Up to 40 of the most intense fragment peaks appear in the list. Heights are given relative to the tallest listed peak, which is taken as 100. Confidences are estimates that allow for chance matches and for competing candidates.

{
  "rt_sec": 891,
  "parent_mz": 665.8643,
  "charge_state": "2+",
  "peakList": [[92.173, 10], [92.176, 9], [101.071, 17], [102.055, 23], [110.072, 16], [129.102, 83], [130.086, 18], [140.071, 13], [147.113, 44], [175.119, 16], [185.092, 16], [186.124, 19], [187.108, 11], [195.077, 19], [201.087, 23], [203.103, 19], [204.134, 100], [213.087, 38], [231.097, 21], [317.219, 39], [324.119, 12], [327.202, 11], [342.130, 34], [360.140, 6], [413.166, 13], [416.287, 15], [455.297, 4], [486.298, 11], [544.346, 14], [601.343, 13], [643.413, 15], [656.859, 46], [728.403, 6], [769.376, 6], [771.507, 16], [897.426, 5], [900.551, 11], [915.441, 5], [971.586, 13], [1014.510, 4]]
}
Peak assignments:
m/z 147.113: y1 +K
m/z 204.134: y2 +G
m/z 317.219: y3 +I
m/z 416.287: y4 +V
m/z 544.346: y5 +Q
m/z 643.413: y6 +V
m/z 771.507: y7 +K
m/z 900.551: y8 +E
m/z 971.586: y9 +A
m/z 486.298: y9 2+
m/z 601.343: y11 2+ +TE
m/z 231.097: b2 +ET
m/z 360.140: b3 +E
m/z 915.441: b8
m/z 1014.510: b9 +V
m/z 129.102: y1-H2O
m/z 130.086: y1-NH3
m/z 186.124: y2-H2O
m/z 187.108: y2-NH3
m/z 213.087: b2-H2O
m/z 342.130: b3-H2O
m/z 413.166: b4-H2O
m/z 769.376: b7-H2O
m/z 897.426: b8-H2O
m/z 102.055: a1
m/z 203.103: a2
m/z 656.859: p-H2O 2+
m/z 201.087: internal EA
m/z 327.202: internal VQV
m/z 455.297: internal KVQV
m/z 101.071: imm(Q)
Likeliest peptide: ETEAEKVQVIGK (prob. 0.99)
Mods: none | Molecular formula: C57H99N15O21 | Monoisotopic mass: 1329.7140 Da | Precursor error: +0.0 ppm | Backbone bonds with an ion: 11 of 11 | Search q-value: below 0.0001 | From protein: RNA-binding protein (VSAL_I0590, B6END4) | Residues: 69-80 | Organism: Aliivibrio salmonicida | Measured neutral mass: 1329.714 Da | Order taken from the database: none

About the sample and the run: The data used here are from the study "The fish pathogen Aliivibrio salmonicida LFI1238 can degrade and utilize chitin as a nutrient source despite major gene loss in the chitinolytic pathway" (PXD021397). In terms of species, the sample is from Aliivibrio salmonicida LFI1238. Enzymatic digestion was performed using trypsin. The instrument was Q Exactive, and the fragmentation method was HCD.